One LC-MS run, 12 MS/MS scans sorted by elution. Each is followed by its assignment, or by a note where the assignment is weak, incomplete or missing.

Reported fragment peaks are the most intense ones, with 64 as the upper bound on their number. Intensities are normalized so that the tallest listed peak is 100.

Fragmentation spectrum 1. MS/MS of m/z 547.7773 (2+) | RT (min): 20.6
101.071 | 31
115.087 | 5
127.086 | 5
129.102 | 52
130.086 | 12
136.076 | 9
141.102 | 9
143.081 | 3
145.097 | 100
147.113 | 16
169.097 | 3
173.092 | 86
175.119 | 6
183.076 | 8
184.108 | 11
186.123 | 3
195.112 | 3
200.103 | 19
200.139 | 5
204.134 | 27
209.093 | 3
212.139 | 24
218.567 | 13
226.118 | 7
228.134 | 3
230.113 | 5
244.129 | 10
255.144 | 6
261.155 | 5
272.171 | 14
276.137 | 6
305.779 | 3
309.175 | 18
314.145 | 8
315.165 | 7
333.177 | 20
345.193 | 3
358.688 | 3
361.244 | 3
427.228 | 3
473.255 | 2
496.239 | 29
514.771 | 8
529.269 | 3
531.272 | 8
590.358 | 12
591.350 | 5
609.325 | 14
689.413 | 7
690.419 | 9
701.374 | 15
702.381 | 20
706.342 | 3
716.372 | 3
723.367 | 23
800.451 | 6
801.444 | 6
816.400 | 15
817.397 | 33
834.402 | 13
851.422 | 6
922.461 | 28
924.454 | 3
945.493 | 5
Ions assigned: 147.113 -> y1 +K | 261.155 -> y2 +N | 851.422 -> y8 | 244.129 -> b2 +KD | 529.269 -> b5 +VDA | 834.402 -> b8 +AYA | 129.102 -> y1-H2O | 130.086 -> y1-NH3 | 315.165 -> y3-NH3 | 226.118 -> b2-H2O | 816.400 -> b8-H2O | 136.076 -> Y immonium
First choice: KDVDAAYANK
Assignment confidence: possible
Observed mass: 1093.540 Da

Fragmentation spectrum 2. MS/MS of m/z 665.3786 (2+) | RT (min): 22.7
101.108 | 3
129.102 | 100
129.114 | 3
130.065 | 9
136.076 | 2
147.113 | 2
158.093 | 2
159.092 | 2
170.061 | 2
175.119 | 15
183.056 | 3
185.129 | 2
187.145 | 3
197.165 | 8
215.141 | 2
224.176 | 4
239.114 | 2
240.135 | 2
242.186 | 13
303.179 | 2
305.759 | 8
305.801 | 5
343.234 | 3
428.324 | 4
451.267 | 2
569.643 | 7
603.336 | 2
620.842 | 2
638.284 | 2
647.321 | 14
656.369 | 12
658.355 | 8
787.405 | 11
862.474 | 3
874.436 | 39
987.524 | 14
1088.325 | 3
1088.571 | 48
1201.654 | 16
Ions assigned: 175.119 -> y1 +R | 303.179 -> y2 +Q | 787.405 -> y6 | 874.436 -> y7 +S | 987.524 -> y8 +I | 1088.571 -> y9 +T | 1201.654 -> y10 +L | 242.186 -> b2 +KL | 343.234 -> b3 +T | 158.093 -> y1-NH3 | 224.176 -> b2-H2O | 101.108 -> a1 | 656.369 -> p-H2O 2+ | 187.145 -> int(LT-CO) | 215.141 -> int(LT) | 129.114 -> R immonium
First choice: KLTISEQNIQR
Assignment confidence: confident
PTMs: none; Monoisotopic mass: 1328.7412 Da; Bond coverage: 7 of 10; Protein match: Apolipoprotein B-100 (APOB, P04114); Observed mass: 1328.743 Da

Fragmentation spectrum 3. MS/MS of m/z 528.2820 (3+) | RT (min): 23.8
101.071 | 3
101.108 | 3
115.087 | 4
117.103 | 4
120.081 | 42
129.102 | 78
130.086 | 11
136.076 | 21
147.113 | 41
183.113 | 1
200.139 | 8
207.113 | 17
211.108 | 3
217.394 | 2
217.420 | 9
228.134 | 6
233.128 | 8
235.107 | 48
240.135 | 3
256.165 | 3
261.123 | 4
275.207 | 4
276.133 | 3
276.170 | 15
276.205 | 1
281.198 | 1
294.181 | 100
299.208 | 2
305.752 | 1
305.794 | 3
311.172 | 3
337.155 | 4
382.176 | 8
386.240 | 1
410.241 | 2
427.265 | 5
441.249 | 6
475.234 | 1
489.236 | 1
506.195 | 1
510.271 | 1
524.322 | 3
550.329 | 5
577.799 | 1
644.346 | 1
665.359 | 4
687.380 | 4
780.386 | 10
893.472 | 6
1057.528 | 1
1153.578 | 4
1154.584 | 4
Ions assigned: none made
First choice: unknown
Observed mass: 1581.824 Da
A peptide near this m/z would explain some peaks: AKVQPYLDDFQKK (3+, m/z 527.29): 147.113 -> y1 | 200.139 -> b2 | 275.207 -> y2 | 299.208 -> b3 | 427.265 -> b4 | 524.322 -> b5 | 665.359 -> y5 | 687.380 -> b6 | 780.386 -> y6 | 893.472 -> y7

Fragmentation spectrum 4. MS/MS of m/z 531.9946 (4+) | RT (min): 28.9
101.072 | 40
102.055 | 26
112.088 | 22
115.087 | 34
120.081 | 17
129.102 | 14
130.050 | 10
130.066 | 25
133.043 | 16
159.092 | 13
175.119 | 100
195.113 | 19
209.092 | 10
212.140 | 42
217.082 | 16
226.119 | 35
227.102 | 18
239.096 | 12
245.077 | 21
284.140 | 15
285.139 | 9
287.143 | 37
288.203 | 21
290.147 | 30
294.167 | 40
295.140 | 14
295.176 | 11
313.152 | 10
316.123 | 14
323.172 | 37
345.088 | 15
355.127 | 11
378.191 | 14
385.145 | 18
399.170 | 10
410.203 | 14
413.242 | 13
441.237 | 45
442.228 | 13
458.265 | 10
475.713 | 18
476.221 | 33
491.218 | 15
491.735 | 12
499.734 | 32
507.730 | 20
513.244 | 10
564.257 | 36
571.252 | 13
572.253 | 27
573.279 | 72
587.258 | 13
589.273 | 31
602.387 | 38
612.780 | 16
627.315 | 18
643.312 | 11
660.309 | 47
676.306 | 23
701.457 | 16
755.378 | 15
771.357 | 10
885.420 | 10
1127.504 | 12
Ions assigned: 175.119 -> y1 +R | 227.102 -> y3 2+ +M(ox)M | 572.253 -> y8 2+ | 499.734 -> y15 4+ | 643.312 -> b5 | 885.420 -> b7 +NQ | 491.735 -> b8 2+ +P | 676.306 -> y10-NH3 2+ | 102.055 -> a1 | 101.072 -> Q immonium | 112.088 -> R-NH3 immonium | 120.081 -> F immonium | 159.092 -> W immonium
First choice: EAQKWNQPWLEFDM(ox)MR
Assignment confidence: possible
Lower-ranked matches: EAQKWNQPWLEFDMM(ox)R [possible]
Localization is not certain.
Protein match: Large ribosomal subunit protein bL19m (MRPL19, P49406); Observed mass: 2123.949 Da

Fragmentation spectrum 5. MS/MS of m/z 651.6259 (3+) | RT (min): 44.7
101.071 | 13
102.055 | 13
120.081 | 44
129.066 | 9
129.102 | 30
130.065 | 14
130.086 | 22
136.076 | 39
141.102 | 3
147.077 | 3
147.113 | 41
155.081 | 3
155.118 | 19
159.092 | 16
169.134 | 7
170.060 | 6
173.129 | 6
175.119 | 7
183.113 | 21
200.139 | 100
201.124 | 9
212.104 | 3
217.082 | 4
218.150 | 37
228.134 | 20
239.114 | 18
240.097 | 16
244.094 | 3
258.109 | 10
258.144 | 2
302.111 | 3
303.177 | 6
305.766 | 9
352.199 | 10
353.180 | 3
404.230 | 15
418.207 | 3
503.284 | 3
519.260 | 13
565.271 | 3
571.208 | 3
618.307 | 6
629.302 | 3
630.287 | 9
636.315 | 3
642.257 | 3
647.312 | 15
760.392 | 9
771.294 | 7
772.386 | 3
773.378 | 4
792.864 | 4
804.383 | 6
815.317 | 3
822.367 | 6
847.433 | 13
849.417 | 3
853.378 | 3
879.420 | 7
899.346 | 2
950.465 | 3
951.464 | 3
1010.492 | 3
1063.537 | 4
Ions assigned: none made
First choice: none found
Observed mass: 1951.856 Da

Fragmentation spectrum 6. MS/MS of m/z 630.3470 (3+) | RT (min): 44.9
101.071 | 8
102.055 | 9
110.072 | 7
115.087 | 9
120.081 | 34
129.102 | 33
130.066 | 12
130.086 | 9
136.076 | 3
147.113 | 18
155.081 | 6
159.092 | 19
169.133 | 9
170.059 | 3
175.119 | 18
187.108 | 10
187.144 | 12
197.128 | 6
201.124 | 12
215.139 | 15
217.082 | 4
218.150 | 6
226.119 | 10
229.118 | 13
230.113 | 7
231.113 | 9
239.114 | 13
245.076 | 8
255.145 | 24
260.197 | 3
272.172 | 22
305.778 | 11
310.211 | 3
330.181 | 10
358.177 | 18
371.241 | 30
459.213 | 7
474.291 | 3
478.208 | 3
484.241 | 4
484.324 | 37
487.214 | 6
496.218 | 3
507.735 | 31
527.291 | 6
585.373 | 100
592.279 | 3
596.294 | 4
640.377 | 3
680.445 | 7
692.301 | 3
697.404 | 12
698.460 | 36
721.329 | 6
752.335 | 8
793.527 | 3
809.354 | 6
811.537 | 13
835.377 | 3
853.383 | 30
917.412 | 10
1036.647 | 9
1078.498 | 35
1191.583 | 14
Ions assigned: 175.119 -> y1 +R | 272.172 -> y2 +P | 371.241 -> y3 +V | 484.324 -> y4 +L | 585.373 -> y5 +T | 698.460 -> y6 +L | 811.537 -> y7 +L | 1036.647 -> y9 +PQ | 358.177 -> b3 +(pyro)-QFV | 487.214 -> b4 +E | 752.335 -> b6 +QH | 853.383 -> b7 +T | 1078.498 -> b9 +PQ | 1191.583 -> b10 +L | 596.294 -> b10 2+ | 255.145 -> y2-NH3 | 680.445 -> y6-H2O | 793.527 -> y7-H2O | 835.377 -> b7-H2O | 231.113 -> a2 | 330.181 -> a3 | 169.133 -> int(VP-CO) | 187.144 -> int(LT-CO) | 197.128 -> int(VP) | 201.124 -> int(VE-CO) | 215.139 -> int(LT) | 226.119 -> int(PQ) | 229.118 -> int(VE) | 239.114 -> int(HT) | 310.211 -> int(LVP) | 496.218 -> int(EQHT) | 101.071 -> Q immonium | 102.055 -> E immonium | 110.072 -> H immonium | 120.081 -> F immonium
First choice: (pyro)-QFVEQHTPQLLTLVPR
Assignment confidence: confident
PTMs: cyclisation to pyroglutamate on the N-terminus; Monoisotopic mass: 1888.0207 Da; Bond coverage: 11 of 15; Protein match: Pulmonary surfactant-associated protein B (SFTPB, P07988); Observed mass: 1888.019 Da

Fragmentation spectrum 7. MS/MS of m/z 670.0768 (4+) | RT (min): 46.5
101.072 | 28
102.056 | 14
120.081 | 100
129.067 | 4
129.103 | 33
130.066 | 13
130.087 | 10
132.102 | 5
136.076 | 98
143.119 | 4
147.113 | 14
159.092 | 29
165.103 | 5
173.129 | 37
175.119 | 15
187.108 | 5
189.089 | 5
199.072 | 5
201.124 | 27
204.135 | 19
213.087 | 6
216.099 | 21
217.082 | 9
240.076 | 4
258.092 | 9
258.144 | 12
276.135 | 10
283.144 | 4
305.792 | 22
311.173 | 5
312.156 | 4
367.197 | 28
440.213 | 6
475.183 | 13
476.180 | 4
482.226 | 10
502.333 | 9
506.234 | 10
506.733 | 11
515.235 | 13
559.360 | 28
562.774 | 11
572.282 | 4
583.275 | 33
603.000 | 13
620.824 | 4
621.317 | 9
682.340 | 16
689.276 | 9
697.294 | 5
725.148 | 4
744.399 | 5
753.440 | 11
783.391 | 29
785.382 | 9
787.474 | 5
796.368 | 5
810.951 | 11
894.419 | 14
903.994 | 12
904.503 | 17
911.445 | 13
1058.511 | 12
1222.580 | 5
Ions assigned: 147.113 -> y1 +K | 204.135 -> y2 +G | 367.197 -> y3 +Y | 482.226 -> y4 +D | 583.275 -> y5 +T | 682.340 -> y6 +V | 783.391 -> y7 +T | 911.445 -> y8 +Q | 1058.511 -> y9 +F | 515.235 -> b9 2+ | 621.317 -> b11 2+ +LV | 129.103 -> y1-H2O | 130.087 -> y1-NH3 | 187.108 -> y2-NH3 | 894.419 -> y8-NH3 | 311.173 -> b3-NH3 | 440.213 -> b4-NH3 | 697.294 -> b6-NH3 | 796.368 -> b7-NH3 | 506.234 -> b9-H2O 2+ | 506.733 -> b9-NH3 2+ | 562.774 -> b10-H2O 2+ | 101.072 -> a1 | 173.129 -> int(SL-CO) | 189.089 -> int(ES-CO) | 199.072 -> int(ES-H2O) | 201.124 -> int(SL) | 216.099 -> int(SQ) | 217.082 -> int(ES) | 258.092 -> int(PC(cam)) | 258.144 -> int(KE) | 276.135 -> int(FQ) | 476.180 -> int(C(cam)VES) | 102.056 -> E immonium | 120.081 -> F immonium | 136.076 -> Y immonium
First choice: QAKEPC(cam)VESLVSQYFQTVTDYGK
Assignment confidence: confident
PTMs: carbamidomethylation on C6; Monoisotopic mass: 2676.2741 Da; Bond coverage: 11 of 22; Protein match: Apolipoprotein A-II (APOA2, P02652); Observed mass: 2676.278 Da

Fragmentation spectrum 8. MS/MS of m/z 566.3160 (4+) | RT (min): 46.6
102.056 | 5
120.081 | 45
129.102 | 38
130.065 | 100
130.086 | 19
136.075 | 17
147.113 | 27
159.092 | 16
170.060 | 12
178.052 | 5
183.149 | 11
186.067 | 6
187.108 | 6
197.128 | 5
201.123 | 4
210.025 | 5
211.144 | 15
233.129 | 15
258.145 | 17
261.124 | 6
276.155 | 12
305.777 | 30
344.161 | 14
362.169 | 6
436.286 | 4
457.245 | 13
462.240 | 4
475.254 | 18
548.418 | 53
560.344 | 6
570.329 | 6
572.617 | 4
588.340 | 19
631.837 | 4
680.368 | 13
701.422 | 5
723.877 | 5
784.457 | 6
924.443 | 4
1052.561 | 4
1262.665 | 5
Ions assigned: 147.113 -> y1 +K | 276.155 -> y2 +E | 462.240 -> y3 +W | 924.443 -> y7 | 1262.665 -> y10 +PLK | 631.837 -> y10 2+ | 680.368 -> y11 2+ +P | 211.144 -> b2 +LP | 475.254 -> b4 +YT | 588.340 -> b5 +I | 701.422 -> b6 +I | 129.102 -> y1-H2O | 130.086 -> y1-NH3 | 258.145 -> y2-H2O | 457.245 -> b4-H2O | 570.329 -> b5-H2O | 784.457 -> b7-H2O | 183.149 -> a2 | 560.344 -> a5 | 201.123 -> int(SL) | 233.129 -> int(PY-CO) | 261.124 -> int(PY) | 344.161 -> int(PYT-H2O) | 362.169 -> int(PYT) | 102.056 -> E immonium | 120.081 -> F immonium | 136.075 -> Y immonium | 159.092 -> W immonium
First choice: LPYTIITTPPLKDFSLWEK
Assignment confidence: confident
PTMs: none; Monoisotopic mass: 2261.2348 Da; Bond coverage: 10 of 18; Protein match: Apolipoprotein B-100 (APOB, P04114); Observed mass: 2261.235 Da

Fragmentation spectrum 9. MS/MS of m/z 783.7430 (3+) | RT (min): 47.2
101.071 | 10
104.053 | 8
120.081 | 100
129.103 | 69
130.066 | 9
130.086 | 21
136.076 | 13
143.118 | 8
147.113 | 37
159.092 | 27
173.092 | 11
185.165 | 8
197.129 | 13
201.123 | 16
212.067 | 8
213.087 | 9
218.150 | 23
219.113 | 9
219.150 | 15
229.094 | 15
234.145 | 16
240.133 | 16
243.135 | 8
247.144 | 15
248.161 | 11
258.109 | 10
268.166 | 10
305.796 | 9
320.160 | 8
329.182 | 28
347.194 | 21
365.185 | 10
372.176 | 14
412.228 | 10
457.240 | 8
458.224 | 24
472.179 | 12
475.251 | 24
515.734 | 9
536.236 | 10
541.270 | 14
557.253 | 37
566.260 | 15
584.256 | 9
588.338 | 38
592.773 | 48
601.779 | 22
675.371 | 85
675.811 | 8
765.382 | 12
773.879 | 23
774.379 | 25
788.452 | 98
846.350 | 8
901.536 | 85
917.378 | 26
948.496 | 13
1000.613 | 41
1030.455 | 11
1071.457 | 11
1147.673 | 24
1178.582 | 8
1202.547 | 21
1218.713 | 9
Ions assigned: 147.113 -> y1 +K | 218.150 -> y2 +A | 347.194 -> y3 +E | 475.251 -> y4 +Q | 588.338 -> y5 +L | 675.371 -> y6 +S | 788.452 -> y7 +I | 901.536 -> y8 +L | 1000.613 -> y9 +V | 1147.673 -> y10 +F | 1218.713 -> y11 +A | 229.094 -> b2 +NN | 472.179 -> b4 +NE | 846.350 -> b7 +KDM | 917.378 -> b8 +A | 1030.455 -> b9 +L | 515.734 -> b9 2+ | 566.260 -> b10 2+ +T | 1202.547 -> b11 +A | 601.779 -> b11 2+ | 129.103 -> y1-H2O | 130.086 -> y1-NH3 | 201.123 -> y2-NH3 | 329.182 -> y3-H2O | 457.240 -> y4-H2O | 458.224 -> y4-NH3 | 212.067 -> b2-NH3 | 557.253 -> b10-H2O 2+ | 592.773 -> b11-H2O 2+ | 173.092 -> int(TA) | 219.113 -> int(AF) | 219.150 -> int(FV-CO) | 247.144 -> int(FV) | 258.109 -> int(QE) | 320.160 -> int(TAF) | 101.071 -> Q immonium | 104.053 -> M immonium | 120.081 -> F immonium
First choice: NNNEKDMALTAFVLISLQEAK
Assignment confidence: confident
PTMs: none; Monoisotopic mass: 2348.2046 Da; Bond coverage: 16 of 20; Protein match: Complement C3 (C3, P01024); Observed mass: 2348.207 Da

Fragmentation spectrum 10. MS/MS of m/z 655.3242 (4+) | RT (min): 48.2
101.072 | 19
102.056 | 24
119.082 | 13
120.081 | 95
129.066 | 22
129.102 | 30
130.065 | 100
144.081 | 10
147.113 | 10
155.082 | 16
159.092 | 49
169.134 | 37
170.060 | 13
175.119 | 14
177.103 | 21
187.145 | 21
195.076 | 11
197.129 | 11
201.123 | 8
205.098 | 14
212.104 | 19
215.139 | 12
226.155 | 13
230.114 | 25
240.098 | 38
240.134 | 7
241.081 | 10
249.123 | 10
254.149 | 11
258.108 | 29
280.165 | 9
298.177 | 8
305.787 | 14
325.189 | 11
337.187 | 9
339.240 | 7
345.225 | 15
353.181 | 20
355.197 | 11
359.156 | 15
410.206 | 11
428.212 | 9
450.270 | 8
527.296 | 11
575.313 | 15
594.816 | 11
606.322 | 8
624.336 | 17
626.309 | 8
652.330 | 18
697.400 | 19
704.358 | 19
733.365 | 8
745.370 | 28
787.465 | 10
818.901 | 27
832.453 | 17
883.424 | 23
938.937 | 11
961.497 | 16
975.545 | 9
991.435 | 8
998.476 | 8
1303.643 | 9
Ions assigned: 175.119 -> y1 +R | 345.225 -> y3 +GL | 575.313 -> y5 +TE | 704.358 -> y6 +E | 832.453 -> y7 +K | 961.497 -> y8 +E | 594.816 -> y10 2+ +NL | 1303.643 -> y11 +D | 652.330 -> y11 2+ | 745.370 -> y12 2+ +W | 818.901 -> y13 2+ +F | 883.424 -> y14 2+ +E | 258.108 -> b2 +EQ | 428.212 -> b4 +LG | 624.336 -> b6 +PV | 938.937 -> y15-NH3 2+ | 240.098 -> b2-H2O | 241.081 -> b2-NH3 | 353.181 -> b3-H2O | 410.206 -> b4-H2O | 606.322 -> b6-H2O | 102.056 -> a1 | 230.114 -> a2 | 155.082 -> int(GP) | 169.134 -> int(PV-CO) | 197.129 -> int(PV) | 201.123 -> int(VT) | 254.149 -> int(GPV) | 280.165 -> int(PVT-H2O) | 298.177 -> int(PVT) | 355.197 -> int(GPVT) | 359.156 -> int(TQE) | 101.072 -> Q immonium | 120.081 -> F immonium | 159.092 -> W immonium
First choice: EQLGPVTQEFWDNLEKETEGLR
Assignment confidence: confident
PTMs: none; Monoisotopic mass: 2617.2660 Da; Bond coverage: 14 of 21; Protein match: Apolipoprotein A-I (APOA1, P02647); Observed mass: 2617.268 Da

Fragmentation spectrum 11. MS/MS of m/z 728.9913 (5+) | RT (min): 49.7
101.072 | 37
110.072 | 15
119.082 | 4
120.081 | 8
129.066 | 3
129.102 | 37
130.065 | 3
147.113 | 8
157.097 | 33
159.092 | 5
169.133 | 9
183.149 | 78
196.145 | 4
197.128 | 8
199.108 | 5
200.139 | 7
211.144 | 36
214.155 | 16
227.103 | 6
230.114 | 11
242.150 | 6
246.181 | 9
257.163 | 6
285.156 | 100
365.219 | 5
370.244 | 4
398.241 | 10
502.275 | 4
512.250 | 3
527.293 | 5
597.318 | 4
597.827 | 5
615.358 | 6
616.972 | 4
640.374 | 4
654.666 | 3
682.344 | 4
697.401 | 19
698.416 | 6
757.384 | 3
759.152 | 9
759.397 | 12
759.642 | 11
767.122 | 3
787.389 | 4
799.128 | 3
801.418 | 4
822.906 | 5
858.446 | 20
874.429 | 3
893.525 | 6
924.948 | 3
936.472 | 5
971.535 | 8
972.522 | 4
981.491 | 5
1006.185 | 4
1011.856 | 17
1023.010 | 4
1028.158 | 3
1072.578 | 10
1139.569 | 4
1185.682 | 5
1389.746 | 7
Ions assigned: 147.113 -> y1 +K | 365.219 -> y3 +FA | 502.275 -> y4 +H | 615.358 -> y5 +L | 801.418 -> y7 +AD | 858.446 -> y8 +G | 971.535 -> y9 +I | 1072.578 -> y10 +T | 1185.682 -> y11 +L | 1389.746 -> y13 +GF | 1011.856 -> y28 3+ | 157.097 -> b2 +GV | 285.156 -> b3 +Q | 398.241 -> b4 +I | 200.139 -> y2-H2O | 129.102 -> a2 | 257.163 -> a3 | 370.244 -> a4 | 129.066 -> int(AG) | 183.149 -> int(IP-CO) | 199.108 -> int(PE-CO) | 211.144 -> int(IP) | 214.155 -> int(QI-CO) | 227.103 -> int(PE) | 242.150 -> int(QI) | 101.072 -> Q immonium | 110.072 -> H immonium | 120.081 -> F immonium
First choice: GVQIPLPEGINFVHEVVTNHAGFLTIGADLHFAK
Assignment confidence: probable
PTMs: none; Monoisotopic mass: 3639.9202 Da; Bond coverage: 14 of 33; Protein match: Phospholipid transfer protein (PLTP, P55058); Observed mass: 3639.920 Da

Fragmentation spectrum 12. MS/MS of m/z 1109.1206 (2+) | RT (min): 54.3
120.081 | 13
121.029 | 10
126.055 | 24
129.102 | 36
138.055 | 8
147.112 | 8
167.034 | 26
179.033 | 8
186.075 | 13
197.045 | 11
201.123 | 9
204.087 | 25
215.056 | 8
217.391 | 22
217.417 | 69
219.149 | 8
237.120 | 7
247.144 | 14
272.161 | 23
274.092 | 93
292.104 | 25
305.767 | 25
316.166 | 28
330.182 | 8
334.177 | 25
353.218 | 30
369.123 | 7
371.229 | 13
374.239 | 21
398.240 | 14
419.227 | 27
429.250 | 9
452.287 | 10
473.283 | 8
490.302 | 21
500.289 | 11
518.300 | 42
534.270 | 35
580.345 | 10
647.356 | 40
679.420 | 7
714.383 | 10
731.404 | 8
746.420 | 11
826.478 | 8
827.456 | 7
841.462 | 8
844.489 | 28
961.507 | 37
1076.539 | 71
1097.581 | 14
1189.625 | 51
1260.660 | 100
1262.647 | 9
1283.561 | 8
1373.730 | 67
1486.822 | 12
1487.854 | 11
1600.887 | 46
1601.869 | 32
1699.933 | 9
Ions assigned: 147.112 -> y1 +K | 374.239 -> y4 +GAV | 534.270 -> y5 +C(cam) | 647.356 -> y6 +L | 746.420 -> y7 +V | 961.507 -> y9 +SQ | 1076.539 -> y10 +D | 1189.625 -> y11 +I | 1260.660 -> y12 +A | 1373.730 -> y13 +I | 1486.822 -> y14 +L | 1600.887 -> y15 +N | 1699.933 -> y16 +V | 247.144 -> b2 +VF | 334.177 -> b3 +S | 518.300 -> b5 +LA | 731.404 -> b7 +VN | 844.489 -> b8 +L | 129.102 -> y1-H2O | 841.462 -> y16-H2O 2+ | 316.166 -> b3-H2O | 429.250 -> b4-H2O | 500.289 -> b5-H2O | 714.383 -> b7-NH3 | 826.478 -> b8-H2O | 827.456 -> b8-NH3 | 219.149 -> a2 | 490.302 -> a5 | 201.123 -> int(SL) | 272.161 -> int(SLA) | 371.229 -> int(SLAV) | 398.240 -> int(LAVN) | 419.227 -> int(FSLA) | 120.081 -> F immonium
First choice: VFSLAVNLIAIDSQVLC(cam)GAVK
Assignment confidence: confident
PTMs: carbamidomethylation on C17; Monoisotopic mass: 2216.2239 Da; Bond coverage: 15 of 20; Protein match: Complement C3 (C3, P01024); Observed mass: 2216.227 Da

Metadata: Organism: Homo sapiens. The study characterises the protein composition of HDL particles isolated from plasma of non-diabetic hemodialysis patients and compares it with HDL from healthy potential kidney donors. Label-free quantification identifies HDL proteins that are more or less abundant in hemodialysis patients. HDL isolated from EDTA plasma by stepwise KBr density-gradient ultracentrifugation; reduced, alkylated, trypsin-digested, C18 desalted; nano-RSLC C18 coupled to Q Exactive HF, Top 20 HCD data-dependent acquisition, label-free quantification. Conditions of this sample: material: HDL from plasma; clinical group: hemodialysis, non-diabetic. Digestion was done with trypsin.